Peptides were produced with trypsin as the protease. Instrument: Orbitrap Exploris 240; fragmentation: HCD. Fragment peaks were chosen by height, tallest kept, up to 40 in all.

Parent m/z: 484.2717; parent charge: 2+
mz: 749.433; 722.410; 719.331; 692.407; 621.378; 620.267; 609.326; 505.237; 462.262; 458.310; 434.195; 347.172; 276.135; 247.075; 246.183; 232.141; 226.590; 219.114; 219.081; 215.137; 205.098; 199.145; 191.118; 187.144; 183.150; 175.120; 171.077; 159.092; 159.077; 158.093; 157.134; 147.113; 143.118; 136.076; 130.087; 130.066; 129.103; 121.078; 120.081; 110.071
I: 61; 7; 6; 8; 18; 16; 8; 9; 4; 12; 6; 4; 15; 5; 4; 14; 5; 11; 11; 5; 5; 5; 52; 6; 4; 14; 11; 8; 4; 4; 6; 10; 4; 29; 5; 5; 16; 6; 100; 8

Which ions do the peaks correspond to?
175.120: y(1) +R | 458.310: y(4) +GIL | 621.378: y(5) +Y | 692.407: y(6) +A | 749.433: y(7) +G | 219.114: b(2) +AF | 276.135: b(3) +G | 347.172: b(4) +A | 158.093: y(1)-NH3 | 191.118: a(2) | 205.098: internal-FG | 120.081: Imm-F | 136.076: Imm-Y

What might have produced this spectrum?
AFGAYGILR
How sure: confident

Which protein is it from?
Pentatricopeptide repeat-containing protein MRL1, chloroplastic (MRL1, Q0WLC6), residues 556 to 564; number of other genes with the same peptide: 4.

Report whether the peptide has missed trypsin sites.
The peptide contains none.